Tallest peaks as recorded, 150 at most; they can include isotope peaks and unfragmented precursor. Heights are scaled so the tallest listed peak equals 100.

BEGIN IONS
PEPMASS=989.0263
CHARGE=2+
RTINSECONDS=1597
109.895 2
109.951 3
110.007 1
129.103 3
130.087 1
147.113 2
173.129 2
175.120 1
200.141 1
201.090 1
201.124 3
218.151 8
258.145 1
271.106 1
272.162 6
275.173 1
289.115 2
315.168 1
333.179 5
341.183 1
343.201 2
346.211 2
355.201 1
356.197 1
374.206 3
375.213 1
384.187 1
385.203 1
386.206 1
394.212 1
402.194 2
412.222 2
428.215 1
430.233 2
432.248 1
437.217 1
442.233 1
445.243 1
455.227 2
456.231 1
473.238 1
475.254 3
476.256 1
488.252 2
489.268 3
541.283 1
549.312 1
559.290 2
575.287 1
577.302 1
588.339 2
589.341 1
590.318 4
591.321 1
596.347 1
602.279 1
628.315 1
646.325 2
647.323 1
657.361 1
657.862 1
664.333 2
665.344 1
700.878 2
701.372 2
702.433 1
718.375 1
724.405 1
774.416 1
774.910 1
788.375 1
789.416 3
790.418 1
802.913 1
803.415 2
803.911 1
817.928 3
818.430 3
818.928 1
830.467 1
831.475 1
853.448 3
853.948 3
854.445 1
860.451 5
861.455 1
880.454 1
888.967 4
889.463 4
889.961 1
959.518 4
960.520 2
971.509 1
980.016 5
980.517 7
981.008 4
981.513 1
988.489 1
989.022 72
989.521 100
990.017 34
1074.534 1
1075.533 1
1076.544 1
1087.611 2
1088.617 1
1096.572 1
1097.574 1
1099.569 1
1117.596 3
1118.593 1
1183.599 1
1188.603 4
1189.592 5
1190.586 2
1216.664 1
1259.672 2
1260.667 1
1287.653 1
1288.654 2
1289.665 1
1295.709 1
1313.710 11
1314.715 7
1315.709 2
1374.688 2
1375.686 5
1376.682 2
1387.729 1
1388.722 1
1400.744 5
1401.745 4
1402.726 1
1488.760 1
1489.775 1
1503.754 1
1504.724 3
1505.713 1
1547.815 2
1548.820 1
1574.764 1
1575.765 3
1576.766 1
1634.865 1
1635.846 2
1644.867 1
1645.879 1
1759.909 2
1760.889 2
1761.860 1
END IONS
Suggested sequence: SLAASFSPEKVAAQTGVDAK (confidence 0.99)
Chemical formula: C86H141N23O30; Bond coverage: 18 of 19; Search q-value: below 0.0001; Protein match: Menaquinone reductase, molybdopterin-binding-like subunit (qrcB, Q72E84); Residues: 293-312; Taxon: Nitratidesulfovibrio vulgaris; Measured neutral mass: 1976.038 Da
Peak assignments: y1-H2O+ at 129.103, y1-NH3+ at 130.087, y1+ at 147.113, a2+ at 173.129, y2-H2O+ at 200.141, b2+ at 201.124, y2+ at 218.151, internal EK at 258.145, b3+ at 272.162, y3-H2O+ at 315.168, y3+ at 333.179, b4+ at 343.201, internal PEK at 355.201, internal QTGV at 386.206, b5-H2O+ at 412.222, b5+ at 430.233, y4+ at 432.248, internal SPEK at 442.233, y5+ at 489.268, b6+ at 577.302, y6+ at 590.318, y6+ M+1 at 591.321, internal PEKVAA at 596.347, b7-H2O+ at 646.325, b7-H2O+ M+1 at 647.323, y13++ at 657.361, y13++ M+1 at 657.862, b7+ at 664.333, y14++ at 700.878, y7+ at 718.375, y15++ at 774.416, y8+ at 789.416, y8+ M+1 at 790.418, y16++ at 817.928, y16++ M+1 at 818.430, y16++ M+2 at 818.928, y17++ at 853.448, y17++ M+1 at 853.948, y17++ M+2 at 854.445, y9+ at 860.451, y9+ M+1 at 861.455, b18++ at 880.454, y18++ at 888.967, y18++ M+1 at 889.463, y18++ M+2 at 889.961, y10+ at 959.518, y10+ M+1 at 960.520, p-H2O++ at 980.016, p-NH3++ at 980.517, p++ at 989.022, p++ M+1 at 989.521, p++ M+2 at 990.017, y11+ at 1087.611, y11+ M+1 at 1088.617, b11+ at 1117.596, b11+ M+1 at 1118.593, y12+ at 1216.664, b13+ at 1259.672, b13+ M+1 at 1260.667, y13-H2O+ at 1295.709, y13+ at 1313.710, y13+ M+1 at 1314.715, y13+ M+2 at 1315.709, b14+ at 1387.729, b14+ M+1 at 1388.722, y14+ at 1400.744, y14+ M+1 at 1401.745, y15+ at 1547.815, y15+ M+1 at 1548.820, y16+ at 1634.865, b17+ at 1644.867, b17+ M+1 at 1645.879, b18+ at 1759.909
Looks chimeric with: SSGGLAESVNDEEIIEAQK, 2+, precursor 988.48. Ions: y2+ at 275.173, b4+ at 289.115, y3+ at 346.211, b6+ at 473.238, y4+ at 475.254, y5+ at 588.339, b7+ at 602.279, y7+ at 830.467, y9+ at 1074.534, y11+ at 1287.653, y12+ at 1374.688, y14+ at 1574.764

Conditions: Species listed for the study: Nitratidesulfovibrio vulgaris str. Hildenborough and Methanococcus maripaludis S2. Enzymatic digestion was performed using trypsin. Spectra from Orbitrap Exploris 480, fragmentation method HCD.